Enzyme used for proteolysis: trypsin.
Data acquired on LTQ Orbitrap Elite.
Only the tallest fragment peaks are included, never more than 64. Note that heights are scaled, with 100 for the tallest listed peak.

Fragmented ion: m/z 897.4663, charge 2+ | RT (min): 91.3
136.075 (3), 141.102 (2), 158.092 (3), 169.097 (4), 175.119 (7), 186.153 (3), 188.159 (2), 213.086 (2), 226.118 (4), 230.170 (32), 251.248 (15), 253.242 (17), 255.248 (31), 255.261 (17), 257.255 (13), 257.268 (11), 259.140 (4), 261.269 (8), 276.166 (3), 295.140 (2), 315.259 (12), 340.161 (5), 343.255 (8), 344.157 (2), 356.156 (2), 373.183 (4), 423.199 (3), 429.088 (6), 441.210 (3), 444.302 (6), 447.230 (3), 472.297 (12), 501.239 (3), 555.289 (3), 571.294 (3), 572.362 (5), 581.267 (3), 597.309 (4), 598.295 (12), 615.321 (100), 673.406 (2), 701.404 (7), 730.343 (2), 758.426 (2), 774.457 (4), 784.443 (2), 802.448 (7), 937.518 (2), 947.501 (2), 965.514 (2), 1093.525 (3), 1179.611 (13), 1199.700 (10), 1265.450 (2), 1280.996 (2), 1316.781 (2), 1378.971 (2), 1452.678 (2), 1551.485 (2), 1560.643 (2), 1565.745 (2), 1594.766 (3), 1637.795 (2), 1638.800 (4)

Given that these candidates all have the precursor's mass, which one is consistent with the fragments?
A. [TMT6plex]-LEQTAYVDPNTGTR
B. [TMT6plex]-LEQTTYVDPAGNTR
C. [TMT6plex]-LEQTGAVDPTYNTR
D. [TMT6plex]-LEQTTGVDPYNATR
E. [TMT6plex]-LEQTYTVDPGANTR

It's B: [TMT6plex]-LEQTTYVDPAGNTR. Matches (b and y ions) = 6 for A, 12 for B, 7 for C, 7 for D and 10 for E.

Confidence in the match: 99%
Ions assigned: 615.321 [y6] | 230.170 [intact tag] | 1179.611 [b8] | 315.259 [a1] | 598.295 [y6-NH3] | 472.297 [b2] | 343.255 [b1] | 175.119 [y1] | 701.404 [b4] | 802.448 [b5] | 444.302 [a2] | 572.362 [a3] | 340.161 [int. PAGN] | 774.457 [a5] | 226.118 [int. PAG] | 259.140 [y2-NH3] | 169.097 [int. PA] | 373.183 [y3-NH3] | 597.309 [y6-H2O] | 136.075 [immonium Y] | 1093.525 [y10] | 441.210 [int. PAGNT] | 447.230 [y4] | 276.166 [y2] | 158.092 [y1-NH3] | 501.239 [y5-NH3] | 937.518 [a6] | 965.514 [b6] | 673.406 [a4] | 141.102 [int. PA-CO] | 213.086 [int. DP] | 344.157 [int. AGNT] | 730.343 [y7] | 947.501 [b6-H2O] | 784.443 [b5-H2O]